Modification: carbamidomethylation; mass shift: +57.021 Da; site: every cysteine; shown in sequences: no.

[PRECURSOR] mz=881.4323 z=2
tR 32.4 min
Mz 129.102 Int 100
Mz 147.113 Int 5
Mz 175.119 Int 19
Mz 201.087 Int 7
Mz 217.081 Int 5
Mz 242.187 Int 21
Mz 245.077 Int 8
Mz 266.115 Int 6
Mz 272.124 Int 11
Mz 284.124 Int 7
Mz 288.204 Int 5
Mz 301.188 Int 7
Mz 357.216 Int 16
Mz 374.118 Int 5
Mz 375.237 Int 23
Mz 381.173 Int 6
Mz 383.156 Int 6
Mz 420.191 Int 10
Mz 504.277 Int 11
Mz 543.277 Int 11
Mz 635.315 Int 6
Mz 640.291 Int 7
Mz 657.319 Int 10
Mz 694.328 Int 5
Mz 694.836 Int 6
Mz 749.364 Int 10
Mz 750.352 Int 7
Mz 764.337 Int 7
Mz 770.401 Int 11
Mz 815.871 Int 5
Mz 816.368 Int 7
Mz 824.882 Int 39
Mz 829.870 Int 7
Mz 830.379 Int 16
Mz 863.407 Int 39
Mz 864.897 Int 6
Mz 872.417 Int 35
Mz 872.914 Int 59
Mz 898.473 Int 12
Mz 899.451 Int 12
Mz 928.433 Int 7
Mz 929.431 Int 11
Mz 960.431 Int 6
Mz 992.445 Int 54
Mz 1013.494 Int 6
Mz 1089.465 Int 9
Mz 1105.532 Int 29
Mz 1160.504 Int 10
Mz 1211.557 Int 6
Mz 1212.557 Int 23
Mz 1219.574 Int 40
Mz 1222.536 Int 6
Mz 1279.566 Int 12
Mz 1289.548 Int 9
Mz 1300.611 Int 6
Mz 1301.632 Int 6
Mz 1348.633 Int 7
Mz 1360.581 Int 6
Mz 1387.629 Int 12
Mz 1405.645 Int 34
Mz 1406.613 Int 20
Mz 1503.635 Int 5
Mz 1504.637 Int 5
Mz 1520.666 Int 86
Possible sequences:
  LKDGENLENNMESLR (90%)
Modified residues: none; Elemental formula: C71H120N22O28S; Theoretical neutral mass: 1760.8363 Da; Error: +7.8 ppm; Share of listed intensity explained: 63%; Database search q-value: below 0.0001; Protein: Ras GTPase-activating protein 3 (Rasa3, Q60790); Position in protein: 417-431; Protein's organism: Mus musculus
Matched peaks:
mz,ion
175.119,y1
217.081,int ES
242.187,b2
288.204,y2
357.216,b3
375.237,y3
504.277,y4
543.277,b5
635.315,y5
640.291,b6-NH3
657.319,b6
694.328,y12-H2O^2
694.836,y12-H2O^2 iso1
749.364,y6
770.401,b7
815.871,y14-H2O^2
816.368,y14-NH3^2
824.882,y14^2
863.407,y7
872.417,prec-H2O^2
872.914,prec-NH3^2
899.451,b8
992.445,y8
1013.494,b9
1105.532,y9
1219.574,y10
1348.633,y11
1387.629,b12
1405.645,y12
1503.635,y13-NH3
1504.637,y13-NH3 iso1
1520.666,y13

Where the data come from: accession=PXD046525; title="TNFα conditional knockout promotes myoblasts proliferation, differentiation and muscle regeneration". The sample comes from Mus musculus. Conditions of this sample: material: primary myoblasts; genotype: floxed control (Tnf flox); time: 2 days differentiation; extract: nuclear protein fraction. The enzyme used for digestion was trypsin. Acquired on Orbitrap Exploris 480 with HCD.